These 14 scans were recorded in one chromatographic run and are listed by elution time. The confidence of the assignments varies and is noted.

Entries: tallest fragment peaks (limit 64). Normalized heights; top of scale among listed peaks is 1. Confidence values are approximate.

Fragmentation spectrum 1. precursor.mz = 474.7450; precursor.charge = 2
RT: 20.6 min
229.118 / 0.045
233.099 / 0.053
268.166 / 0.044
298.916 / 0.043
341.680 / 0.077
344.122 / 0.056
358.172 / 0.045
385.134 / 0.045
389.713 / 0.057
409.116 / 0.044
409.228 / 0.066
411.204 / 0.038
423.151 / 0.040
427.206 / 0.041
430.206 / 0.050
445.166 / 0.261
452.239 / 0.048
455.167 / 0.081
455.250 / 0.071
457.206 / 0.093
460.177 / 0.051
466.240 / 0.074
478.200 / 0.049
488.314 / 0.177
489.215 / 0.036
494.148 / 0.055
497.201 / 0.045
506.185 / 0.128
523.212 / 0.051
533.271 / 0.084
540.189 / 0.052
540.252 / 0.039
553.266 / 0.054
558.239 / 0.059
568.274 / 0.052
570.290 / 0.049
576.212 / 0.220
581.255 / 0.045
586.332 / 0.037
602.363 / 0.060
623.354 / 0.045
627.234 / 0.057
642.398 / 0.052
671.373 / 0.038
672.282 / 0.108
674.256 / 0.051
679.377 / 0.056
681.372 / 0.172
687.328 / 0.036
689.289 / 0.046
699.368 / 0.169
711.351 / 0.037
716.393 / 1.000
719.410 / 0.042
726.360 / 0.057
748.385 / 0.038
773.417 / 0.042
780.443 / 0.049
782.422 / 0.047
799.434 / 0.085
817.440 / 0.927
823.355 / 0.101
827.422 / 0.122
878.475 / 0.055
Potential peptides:
1) MTNNDILK [99%]
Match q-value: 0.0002
Source protein: Uncharacterized protein (BKM63_11915, A0A1J7CNK9)
Observed mass: 947.475 Da
Order not shown by the fragments: L7-K8
Marked peaks: 229.118 int(DI), 233.099 b2, 344.122 int(NND), 409.228 y7^2, 457.206 int(NNDI), 466.240 precursor-NH3^2, 488.314 y4, 576.212 b5, 602.363 y5, 672.282 b6-NH3, 689.289 b6, 699.368 y6-NH3, 716.393 y6, 799.434 y7-H2O, 817.440 y7

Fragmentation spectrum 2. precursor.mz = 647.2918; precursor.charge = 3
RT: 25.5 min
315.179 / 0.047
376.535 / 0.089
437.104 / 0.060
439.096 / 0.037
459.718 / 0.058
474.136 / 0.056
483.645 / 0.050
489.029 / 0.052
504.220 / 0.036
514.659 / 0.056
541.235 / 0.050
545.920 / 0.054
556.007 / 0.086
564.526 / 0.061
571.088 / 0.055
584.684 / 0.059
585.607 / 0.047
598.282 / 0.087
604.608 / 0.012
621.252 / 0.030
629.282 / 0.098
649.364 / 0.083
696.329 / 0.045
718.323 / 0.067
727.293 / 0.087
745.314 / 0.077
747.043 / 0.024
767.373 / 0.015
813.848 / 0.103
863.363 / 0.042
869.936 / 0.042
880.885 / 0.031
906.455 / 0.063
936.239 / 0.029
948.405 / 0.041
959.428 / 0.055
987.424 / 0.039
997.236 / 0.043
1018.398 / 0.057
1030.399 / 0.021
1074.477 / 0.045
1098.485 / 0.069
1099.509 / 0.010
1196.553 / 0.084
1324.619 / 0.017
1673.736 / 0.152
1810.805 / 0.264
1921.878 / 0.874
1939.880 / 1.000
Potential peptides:
1) EGKDWEPYWKDEETK [60%]
2) anything else [40%]
Observed mass: 1938.854 Da
Marked peaks: 459.718 y7-NH3^2, 541.235 y8-NH3^2, 598.282 y9^2, 727.293 b6-H2O, 745.314 b6, 987.424 b8-H2O, 1324.619 y10, 1810.805 y14, 1939.880 precursor

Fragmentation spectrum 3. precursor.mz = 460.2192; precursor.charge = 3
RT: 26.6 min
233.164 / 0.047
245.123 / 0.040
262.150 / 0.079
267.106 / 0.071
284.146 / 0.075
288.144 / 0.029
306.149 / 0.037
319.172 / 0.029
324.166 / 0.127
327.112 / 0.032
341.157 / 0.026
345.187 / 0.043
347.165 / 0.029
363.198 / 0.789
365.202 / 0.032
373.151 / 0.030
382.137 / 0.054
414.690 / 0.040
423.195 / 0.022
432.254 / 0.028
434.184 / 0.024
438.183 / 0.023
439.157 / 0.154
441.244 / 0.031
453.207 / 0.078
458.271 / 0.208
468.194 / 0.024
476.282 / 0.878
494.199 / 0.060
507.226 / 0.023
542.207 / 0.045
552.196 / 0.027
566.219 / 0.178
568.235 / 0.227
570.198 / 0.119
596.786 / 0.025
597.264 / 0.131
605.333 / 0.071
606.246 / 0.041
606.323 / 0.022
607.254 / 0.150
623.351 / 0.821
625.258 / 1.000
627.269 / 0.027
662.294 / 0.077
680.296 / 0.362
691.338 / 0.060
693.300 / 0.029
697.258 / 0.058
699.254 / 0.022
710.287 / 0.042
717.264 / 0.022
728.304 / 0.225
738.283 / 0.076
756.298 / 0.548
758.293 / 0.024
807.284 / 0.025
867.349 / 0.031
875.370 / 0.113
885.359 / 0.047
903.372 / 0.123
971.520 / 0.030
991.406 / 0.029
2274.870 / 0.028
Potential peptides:
1) SVHEDGMFLTSR [99%]
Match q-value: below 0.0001
Source protein: Large ribosomal subunit protein uL16 (rplP, A5FMZ3)
Observed mass: 1377.636 Da
Order not shown by the fragments: S1-H3, S11-R12
Marked peaks: 245.123 y2-NH3, 262.150 y2, 267.106 int(HE), 324.166 b3, 345.187 y3-H2O, 363.198 y3, 382.137 int(HED), 439.157 int(HEDG), 453.207 b4, 458.271 y4-H2O, 476.282 y4, 568.235 b5, 597.264 a6, 606.323 y5-NH3, 623.351 y5, 625.258 b6, 728.304 a7, 738.283 b7-H2O, 756.298 b7, 875.370 a8, 885.359 b8-H2O, 903.372 b8

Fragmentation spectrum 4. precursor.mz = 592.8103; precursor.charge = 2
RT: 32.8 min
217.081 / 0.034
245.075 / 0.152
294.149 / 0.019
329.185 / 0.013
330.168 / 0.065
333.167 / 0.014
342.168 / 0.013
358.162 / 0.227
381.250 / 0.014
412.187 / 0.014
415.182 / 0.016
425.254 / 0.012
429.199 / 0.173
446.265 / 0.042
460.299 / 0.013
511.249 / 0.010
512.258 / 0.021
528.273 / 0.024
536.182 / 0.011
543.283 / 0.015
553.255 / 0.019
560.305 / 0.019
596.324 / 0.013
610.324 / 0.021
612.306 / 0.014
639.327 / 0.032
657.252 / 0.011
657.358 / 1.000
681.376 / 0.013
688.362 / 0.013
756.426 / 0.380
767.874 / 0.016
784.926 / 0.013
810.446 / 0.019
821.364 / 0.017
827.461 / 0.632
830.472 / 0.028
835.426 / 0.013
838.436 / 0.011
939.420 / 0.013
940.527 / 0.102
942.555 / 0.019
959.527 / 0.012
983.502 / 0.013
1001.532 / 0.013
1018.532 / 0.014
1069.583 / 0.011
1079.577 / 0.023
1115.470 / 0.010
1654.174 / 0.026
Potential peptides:
1) DEIAVPNIGEK [99%]
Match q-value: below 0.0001
Source protein: ATP synthase subunit a (atpB, A0A1J7CS62)
Observed mass: 1183.606 Da
Order not shown by the fragments: I8-K11
Marked peaks: 217.081 a2, 245.075 b2, 329.185 y6^2, 330.168 a3, 358.162 b3, 381.250 int(IAVP), 429.199 b4, 446.265 y4, 511.249 int(PNIGE), 528.273 b5, 543.283 y5-NH3, 560.305 y5, 657.358 y6, 756.426 y7, 810.446 y8-NH3, 827.461 y8, 835.426 b8-NH3, 1069.583 y10

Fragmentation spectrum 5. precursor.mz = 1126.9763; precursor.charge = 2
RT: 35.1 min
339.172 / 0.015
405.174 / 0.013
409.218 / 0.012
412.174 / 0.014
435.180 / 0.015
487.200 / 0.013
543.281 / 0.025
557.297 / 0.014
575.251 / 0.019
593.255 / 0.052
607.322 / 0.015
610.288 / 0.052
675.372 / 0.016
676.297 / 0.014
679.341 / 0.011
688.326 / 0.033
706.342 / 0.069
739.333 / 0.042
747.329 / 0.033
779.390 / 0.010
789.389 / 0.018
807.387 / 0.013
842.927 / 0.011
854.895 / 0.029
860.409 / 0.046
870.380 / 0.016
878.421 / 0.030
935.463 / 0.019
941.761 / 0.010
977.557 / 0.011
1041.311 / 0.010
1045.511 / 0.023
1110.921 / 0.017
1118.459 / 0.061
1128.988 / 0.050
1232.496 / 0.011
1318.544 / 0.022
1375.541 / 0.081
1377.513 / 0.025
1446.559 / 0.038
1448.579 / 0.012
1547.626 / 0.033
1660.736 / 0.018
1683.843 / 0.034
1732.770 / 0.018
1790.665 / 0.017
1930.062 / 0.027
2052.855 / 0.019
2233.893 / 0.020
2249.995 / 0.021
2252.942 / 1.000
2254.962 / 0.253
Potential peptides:
1) EAAYSAITAGSDMDMESNAYR [99%]
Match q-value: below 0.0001
Observed mass: 2251.938 Da
Order not shown by the fragments: E1-A2, A3-Y4, S5-A6, S11-D14, S17-N18, A19-R21
Marked peaks: 409.218 y3, 435.180 b4, 575.251 b6-H2O, 593.255 b6, 610.288 y5, 688.326 b7-H2O, 706.342 b7, 739.333 y6, 779.390 a8, 789.389 b8-H2O, 807.387 b8, 860.409 b9-H2O, 870.380 y7, 878.421 b9, 935.463 b10, 1118.459 precursor-NH3^2, 1375.541 y12, 1446.559 y13, 1547.626 y14, 2052.855 y19, 2252.942 precursor

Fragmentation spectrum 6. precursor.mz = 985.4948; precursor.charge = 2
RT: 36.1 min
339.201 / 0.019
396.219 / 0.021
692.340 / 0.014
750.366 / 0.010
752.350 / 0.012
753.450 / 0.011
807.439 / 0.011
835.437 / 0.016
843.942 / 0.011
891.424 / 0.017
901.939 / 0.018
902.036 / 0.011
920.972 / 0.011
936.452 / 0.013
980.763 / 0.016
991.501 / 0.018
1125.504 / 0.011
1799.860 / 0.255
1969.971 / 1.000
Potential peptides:
1) GIPQIYYGSEIGMGGDKGK [90%]
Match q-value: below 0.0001
Source protein: Glycosidase (SAMN05444388_101546, A0A1M5GSC5)
Observed mass: 1968.975 Da
Order not shown by the fragments: G1-I2, P3-Q4, I5-Y7, G8-S9, E10-G12, M13-K19
Marked peaks: 339.201 int(IPQ), 396.219 b4, 692.340 y7, 807.439 a7, 835.437 b7, 891.424 y17-H2O^2, 991.501 y10, 1799.860 y17, 1969.971 precursor

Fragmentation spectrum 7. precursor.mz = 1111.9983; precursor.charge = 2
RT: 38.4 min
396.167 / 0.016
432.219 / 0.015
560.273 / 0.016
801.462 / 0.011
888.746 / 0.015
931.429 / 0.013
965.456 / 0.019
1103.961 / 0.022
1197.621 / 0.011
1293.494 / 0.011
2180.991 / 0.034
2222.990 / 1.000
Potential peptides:
1) YMTFDEYLDDEKIQEQR [90%]
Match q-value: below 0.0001
Observed mass: 2221.982 Da
Order not shown by the fragments: Y1-D10, K12-I13, E15-R17
Marked peaks: 432.219 y3, 560.273 y4, 801.462 y6, 1293.494 b10, 2222.990 precursor

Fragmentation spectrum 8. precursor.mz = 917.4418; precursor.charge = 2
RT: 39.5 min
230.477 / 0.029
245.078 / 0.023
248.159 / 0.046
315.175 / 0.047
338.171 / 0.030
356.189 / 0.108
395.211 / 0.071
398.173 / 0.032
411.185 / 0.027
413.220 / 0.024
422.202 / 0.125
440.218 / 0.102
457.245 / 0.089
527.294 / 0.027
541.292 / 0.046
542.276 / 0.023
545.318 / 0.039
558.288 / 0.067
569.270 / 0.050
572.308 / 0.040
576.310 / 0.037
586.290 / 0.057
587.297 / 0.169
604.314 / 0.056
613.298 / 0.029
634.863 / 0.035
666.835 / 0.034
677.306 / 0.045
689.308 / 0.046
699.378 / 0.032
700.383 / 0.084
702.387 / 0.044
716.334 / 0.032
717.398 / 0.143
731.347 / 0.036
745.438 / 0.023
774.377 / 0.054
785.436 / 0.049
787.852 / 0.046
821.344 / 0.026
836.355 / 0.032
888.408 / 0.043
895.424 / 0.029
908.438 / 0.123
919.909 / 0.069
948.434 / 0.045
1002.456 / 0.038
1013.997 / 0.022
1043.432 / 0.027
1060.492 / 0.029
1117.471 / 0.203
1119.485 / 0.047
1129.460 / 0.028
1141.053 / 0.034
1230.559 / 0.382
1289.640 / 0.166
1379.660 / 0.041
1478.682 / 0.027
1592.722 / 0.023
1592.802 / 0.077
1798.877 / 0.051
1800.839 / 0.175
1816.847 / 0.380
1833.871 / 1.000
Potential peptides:
1) QLNTFIDNNESYFTK [99%]
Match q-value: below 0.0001
Source protein: Helix-turn-helix domain-containing protein (SAMN05444388_101657, A0A1M5H1C5)
Observed mass: 1832.869 Da
Order not shown by the fragments: Q1-L2, E10-S11, Y12-F13, T14-K15
Marked peaks: 248.159 y2, 356.189 b3, 398.173 int(SYF), 440.218 b4-NH3, 457.245 b4, 558.288 y4, 576.310 a5, 586.290 b5-H2O, 604.314 b5, 689.308 y11^2, 699.378 b6-H2O, 717.398 b6, 774.377 y6, 787.852 y13-H2O^2, 888.408 y7, 908.438 precursor-H2O^2, 1002.456 y8, 1060.492 b9, 1117.471 y9, 1230.559 y10, 1478.682 y12, 1592.722 y13, 1833.871 precursor

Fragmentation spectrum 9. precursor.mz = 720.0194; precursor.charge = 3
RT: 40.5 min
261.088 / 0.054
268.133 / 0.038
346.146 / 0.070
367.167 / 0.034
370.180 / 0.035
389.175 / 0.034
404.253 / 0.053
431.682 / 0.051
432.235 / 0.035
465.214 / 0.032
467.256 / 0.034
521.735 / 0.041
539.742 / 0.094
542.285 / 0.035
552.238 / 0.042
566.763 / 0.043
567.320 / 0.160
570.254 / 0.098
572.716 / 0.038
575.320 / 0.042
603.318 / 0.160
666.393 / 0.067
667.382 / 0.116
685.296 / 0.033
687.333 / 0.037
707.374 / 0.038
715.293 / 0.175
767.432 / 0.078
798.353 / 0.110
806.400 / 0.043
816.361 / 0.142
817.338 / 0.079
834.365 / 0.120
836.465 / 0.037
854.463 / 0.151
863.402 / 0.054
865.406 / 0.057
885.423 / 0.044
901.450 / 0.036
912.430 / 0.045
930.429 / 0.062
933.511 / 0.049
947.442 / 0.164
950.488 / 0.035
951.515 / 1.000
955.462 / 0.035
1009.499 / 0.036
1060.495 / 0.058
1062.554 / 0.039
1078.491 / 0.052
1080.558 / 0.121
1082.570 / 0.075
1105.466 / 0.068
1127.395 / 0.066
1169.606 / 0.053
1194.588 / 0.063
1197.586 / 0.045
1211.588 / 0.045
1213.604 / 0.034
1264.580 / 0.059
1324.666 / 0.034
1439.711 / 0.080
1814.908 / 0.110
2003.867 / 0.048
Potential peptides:
1) ENTPQYTIMEPSTVYGISK [99%]
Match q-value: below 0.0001
Source protein: Nucleoside-diphosphate-sugar epimerase (SAMN05444388_101748, A0A1M5H8S7)
Observed mass: 2157.036 Da
Order not shown by the fragments: E1-Q5, Y6-T7, G16-K19
Marked peaks: 404.253 y4, 467.256 y9-H2O^2, 552.238 b5-H2O, 567.320 y5, 570.254 b5, 603.318 int(PQYTI), 666.393 y6, 767.432 y7, 816.361 b7-H2O, 817.338 b7-NH3, 834.365 b7, 836.465 y8-H2O, 854.463 y8, 930.429 b8-NH3, 933.511 y9-H2O, 947.442 b8, 951.515 y9, 1062.554 y10-H2O, 1078.491 b9, 1080.558 y10, 1194.588 y11-NH3, 1211.588 y11

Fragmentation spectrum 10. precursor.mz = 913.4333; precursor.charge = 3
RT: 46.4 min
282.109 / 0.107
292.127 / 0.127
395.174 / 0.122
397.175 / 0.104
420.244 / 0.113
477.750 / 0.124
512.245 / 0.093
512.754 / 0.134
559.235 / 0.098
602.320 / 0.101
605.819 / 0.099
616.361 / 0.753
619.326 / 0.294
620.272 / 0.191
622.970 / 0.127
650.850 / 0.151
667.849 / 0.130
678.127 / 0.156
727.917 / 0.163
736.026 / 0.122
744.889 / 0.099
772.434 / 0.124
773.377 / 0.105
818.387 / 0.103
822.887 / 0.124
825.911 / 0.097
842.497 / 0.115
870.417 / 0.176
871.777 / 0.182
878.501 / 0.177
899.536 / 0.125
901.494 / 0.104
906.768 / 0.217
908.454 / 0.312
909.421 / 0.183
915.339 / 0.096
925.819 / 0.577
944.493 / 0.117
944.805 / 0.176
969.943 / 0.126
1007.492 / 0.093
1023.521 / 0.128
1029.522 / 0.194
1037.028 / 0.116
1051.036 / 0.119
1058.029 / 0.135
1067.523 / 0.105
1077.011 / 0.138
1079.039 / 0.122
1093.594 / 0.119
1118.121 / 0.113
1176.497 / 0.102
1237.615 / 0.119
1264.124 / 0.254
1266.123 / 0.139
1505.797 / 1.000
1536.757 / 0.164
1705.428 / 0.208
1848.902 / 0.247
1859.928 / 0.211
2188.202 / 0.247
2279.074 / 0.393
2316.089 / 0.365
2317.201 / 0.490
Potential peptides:
1) AGYMPVNFLTDNDITGGNSGSPVLNGK [60%]
2) anything else [40%]
Observed mass: 2737.278 Da
Marked peaks: 292.127 b3, 477.750 y10-H2O^2, 650.850 y14^2, 822.887 y17^2, 1029.522 y11

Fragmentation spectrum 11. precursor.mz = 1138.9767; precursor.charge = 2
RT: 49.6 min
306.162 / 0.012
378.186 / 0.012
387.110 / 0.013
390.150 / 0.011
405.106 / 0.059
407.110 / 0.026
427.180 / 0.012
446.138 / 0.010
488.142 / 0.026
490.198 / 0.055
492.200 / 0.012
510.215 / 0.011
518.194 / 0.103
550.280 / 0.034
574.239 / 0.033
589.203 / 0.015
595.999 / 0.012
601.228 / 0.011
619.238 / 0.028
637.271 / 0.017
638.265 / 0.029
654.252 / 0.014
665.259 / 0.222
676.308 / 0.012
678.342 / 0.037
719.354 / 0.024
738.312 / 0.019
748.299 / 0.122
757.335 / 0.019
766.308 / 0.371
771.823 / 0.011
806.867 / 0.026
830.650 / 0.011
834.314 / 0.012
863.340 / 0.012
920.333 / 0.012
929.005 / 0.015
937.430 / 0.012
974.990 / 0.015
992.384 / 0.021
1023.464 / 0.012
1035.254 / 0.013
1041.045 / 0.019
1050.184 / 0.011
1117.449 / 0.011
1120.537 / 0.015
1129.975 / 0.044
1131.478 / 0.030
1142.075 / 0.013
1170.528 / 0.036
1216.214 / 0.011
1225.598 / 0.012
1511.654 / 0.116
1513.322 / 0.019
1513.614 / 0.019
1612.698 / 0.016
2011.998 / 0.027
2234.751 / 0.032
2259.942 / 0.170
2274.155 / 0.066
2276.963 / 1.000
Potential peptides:
1) C(cam)EDIFTPEDFSEEQLMMR [99%]
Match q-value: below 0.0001
Observed mass: 2275.939 Da
Order not shown by the fragments: C1-D3, P7-E8, S11-E13, L15-M16, M17-R18
Marked peaks: 306.162 y2, 405.106 b3, 490.198 a4, 518.194 b4, 550.280 y4, 665.259 b5, 678.342 y5, 738.312 a6, 748.299 b6-H2O, 766.308 b6, 806.867 y13^2, 992.384 b8, 1023.464 y8, 1129.975 precursor-H2O^2, 1170.528 y9, 1511.654 y12, 1612.698 y13, 2276.963 precursor

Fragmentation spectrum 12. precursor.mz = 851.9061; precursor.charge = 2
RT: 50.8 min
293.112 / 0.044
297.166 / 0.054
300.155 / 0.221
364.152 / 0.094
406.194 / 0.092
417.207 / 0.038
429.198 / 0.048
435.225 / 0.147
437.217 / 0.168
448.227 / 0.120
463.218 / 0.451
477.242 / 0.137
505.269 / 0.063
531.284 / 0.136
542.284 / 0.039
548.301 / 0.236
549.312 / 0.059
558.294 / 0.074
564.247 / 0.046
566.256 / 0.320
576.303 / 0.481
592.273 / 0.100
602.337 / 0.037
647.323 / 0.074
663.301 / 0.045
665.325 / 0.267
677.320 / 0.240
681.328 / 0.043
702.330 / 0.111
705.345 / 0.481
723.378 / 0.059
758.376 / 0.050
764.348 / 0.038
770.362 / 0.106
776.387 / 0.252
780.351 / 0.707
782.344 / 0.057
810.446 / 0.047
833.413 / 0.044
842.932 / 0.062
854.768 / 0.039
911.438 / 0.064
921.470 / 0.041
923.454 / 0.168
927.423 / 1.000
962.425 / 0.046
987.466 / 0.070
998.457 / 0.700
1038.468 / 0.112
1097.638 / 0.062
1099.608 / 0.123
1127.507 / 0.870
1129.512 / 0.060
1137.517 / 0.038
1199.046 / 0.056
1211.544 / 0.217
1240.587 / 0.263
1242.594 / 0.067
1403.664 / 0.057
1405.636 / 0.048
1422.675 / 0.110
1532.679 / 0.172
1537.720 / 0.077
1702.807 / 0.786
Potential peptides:
1) VAEYLEAFDVERDF [99%]
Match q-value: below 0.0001
Source protein: Dihydrolipoamide acetyltransferase component of pyruvate dehydrogenase complex (SAMN05444388_102569, A0A1M5JJQ7)
Observed mass: 1701.798 Da
Order not shown by the fragments: V1-A2
Marked peaks: 293.112 int(EY), 300.155 b3, 364.152 int(AEY), 406.194 int(EYL), 435.225 a4, 437.217 y3, 463.218 b4, 558.294 b5-H2O, 564.247 y9^2, 566.256 y4, 576.303 b5, 647.323 y5-H2O, 665.325 y5, 702.330 y11^2, 705.345 b6, 758.376 b7-H2O, 776.387 b7, 780.351 y6, 923.454 b8, 927.423 y7, 998.457 y8, 1038.468 b9, 1127.507 y9, 1240.587 y10, 1403.664 y11, 1422.675 b12, 1532.679 y12, 1537.720 b13

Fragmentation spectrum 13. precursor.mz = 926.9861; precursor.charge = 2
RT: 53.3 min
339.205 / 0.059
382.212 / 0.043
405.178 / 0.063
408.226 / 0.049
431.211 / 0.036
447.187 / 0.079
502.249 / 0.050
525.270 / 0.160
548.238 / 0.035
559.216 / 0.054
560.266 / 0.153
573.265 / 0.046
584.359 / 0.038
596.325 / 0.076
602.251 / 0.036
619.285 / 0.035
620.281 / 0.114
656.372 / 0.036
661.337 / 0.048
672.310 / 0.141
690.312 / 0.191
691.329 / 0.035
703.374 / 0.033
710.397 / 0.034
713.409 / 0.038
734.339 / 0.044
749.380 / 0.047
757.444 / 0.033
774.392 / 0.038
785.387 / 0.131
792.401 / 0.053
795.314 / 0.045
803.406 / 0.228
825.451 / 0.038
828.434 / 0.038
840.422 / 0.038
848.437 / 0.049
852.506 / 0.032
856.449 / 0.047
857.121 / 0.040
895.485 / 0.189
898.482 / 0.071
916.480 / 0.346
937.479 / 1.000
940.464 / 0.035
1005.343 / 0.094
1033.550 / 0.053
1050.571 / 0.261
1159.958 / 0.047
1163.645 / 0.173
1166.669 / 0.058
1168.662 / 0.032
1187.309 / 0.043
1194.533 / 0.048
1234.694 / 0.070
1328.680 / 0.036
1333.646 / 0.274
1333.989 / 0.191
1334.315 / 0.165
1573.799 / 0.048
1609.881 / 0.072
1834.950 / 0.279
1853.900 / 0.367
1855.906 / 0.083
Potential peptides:
1) AATIDM(ox)AIIPMLAGSSFK [90%]
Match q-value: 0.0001
Source protein: Elongation factor G (fusA, A0A1M5L9A9)
Observed mass: 1851.958 Da
Order not shown by the fragments: A1-M6, M11-A13, G14-K18
Marked peaks: 339.205 b4-H2O, 447.187 int(IDM(ox)A), 525.270 y5, 619.285 b6, 672.310 b7-H2O, 690.312 b7, 785.387 b8-H2O, 803.406 b8, 840.422 y8, 898.482 b9-H2O, 916.480 b9, 937.479 y9, 1033.550 y10-NH3, 1050.571 y10, 1163.645 y11, 1234.694 y12, 1328.680 b13

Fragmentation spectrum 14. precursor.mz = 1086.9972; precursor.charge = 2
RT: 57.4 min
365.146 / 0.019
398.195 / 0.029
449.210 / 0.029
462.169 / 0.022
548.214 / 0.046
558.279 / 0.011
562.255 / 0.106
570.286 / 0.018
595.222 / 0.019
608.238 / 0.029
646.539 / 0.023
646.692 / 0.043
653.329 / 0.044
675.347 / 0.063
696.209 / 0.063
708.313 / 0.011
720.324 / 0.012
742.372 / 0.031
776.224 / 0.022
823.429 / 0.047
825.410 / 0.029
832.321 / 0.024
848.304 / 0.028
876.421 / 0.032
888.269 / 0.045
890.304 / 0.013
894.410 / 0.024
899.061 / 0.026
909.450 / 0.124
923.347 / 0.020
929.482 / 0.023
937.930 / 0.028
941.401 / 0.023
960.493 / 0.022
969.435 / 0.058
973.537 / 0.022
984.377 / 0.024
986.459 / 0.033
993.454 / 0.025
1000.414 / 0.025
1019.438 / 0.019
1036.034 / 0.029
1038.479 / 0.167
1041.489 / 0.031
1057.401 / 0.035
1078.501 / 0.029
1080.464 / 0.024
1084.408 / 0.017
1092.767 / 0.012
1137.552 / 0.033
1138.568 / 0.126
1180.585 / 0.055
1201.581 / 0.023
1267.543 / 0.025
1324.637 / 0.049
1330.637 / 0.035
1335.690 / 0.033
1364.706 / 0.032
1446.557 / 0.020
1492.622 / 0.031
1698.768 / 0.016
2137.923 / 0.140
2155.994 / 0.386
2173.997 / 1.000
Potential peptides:
1) NSYDNTNNIVESFLNWDK [99%]
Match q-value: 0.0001
Source protein: SusC-like TonB-dependent receptor (Fjoh_3127, A5FF77)
Observed mass: 2171.980 Da
Order not shown by the fragments: N1-S2, D4-N7, S12-F13, N15-K18
Marked peaks: 365.146 b3, 462.169 b4-H2O, 562.255 y4, 675.347 y5, 909.450 y7, 923.347 b8, 986.459 y16^2, 1038.479 y8, 1078.501 precursor-NH3^2, 1137.552 y9, 1364.706 y11

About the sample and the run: Organism(s): Flavobacterium johnsoniae. Outer membrane fractions of Flavobacterium johnsoniae wild type and lolA1 or lolB1 deletion strains grown in rich CYE medium were compared by label-free proteomics. The aim was to see which outer membrane proteins and lipoproteins, especially gliding and Type IX secretion components, depend on LolA1 and LolB1. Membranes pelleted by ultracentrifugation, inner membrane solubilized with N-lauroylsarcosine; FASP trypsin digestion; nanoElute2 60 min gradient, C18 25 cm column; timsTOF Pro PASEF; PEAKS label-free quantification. Proteins were proteolysed with trypsin. Instrument = timsTOF Pro.